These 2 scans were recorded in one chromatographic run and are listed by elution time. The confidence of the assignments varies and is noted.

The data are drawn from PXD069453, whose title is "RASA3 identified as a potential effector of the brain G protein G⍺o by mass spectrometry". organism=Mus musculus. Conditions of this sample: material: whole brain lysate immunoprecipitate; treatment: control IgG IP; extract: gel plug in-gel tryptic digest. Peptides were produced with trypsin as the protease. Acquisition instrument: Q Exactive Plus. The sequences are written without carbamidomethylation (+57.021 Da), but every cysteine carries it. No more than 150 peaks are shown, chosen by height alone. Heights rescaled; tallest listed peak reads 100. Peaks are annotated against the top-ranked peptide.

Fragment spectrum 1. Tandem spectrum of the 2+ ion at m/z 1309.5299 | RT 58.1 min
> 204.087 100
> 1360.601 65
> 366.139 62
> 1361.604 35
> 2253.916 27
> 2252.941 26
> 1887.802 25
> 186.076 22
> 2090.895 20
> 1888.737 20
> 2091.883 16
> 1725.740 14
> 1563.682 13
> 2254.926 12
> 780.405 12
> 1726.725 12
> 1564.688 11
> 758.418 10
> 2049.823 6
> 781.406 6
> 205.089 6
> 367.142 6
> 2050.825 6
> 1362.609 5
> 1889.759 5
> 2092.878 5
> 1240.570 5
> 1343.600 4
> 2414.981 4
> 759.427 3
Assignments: -
Match: none found

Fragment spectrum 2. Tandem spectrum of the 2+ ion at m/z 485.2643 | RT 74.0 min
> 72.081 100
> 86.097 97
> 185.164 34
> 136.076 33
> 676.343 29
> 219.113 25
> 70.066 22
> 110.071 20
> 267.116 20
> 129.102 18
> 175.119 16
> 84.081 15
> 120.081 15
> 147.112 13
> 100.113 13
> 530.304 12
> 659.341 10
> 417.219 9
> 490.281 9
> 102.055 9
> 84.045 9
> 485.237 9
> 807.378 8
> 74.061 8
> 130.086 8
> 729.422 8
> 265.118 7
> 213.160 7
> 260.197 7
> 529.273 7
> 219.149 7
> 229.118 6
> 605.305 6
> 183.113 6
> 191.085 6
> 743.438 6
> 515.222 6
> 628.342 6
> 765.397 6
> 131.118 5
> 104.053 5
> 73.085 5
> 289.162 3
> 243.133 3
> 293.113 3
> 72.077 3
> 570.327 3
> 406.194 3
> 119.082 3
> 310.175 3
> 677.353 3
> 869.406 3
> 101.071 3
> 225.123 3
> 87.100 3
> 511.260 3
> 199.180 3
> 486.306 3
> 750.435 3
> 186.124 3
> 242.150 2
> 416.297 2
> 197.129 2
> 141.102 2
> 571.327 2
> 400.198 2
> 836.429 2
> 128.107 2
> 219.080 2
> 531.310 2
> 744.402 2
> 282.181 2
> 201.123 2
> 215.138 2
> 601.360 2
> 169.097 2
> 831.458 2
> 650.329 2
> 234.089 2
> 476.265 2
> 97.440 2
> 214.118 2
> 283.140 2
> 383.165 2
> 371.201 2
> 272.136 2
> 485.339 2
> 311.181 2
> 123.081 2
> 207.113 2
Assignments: -
Match: unknown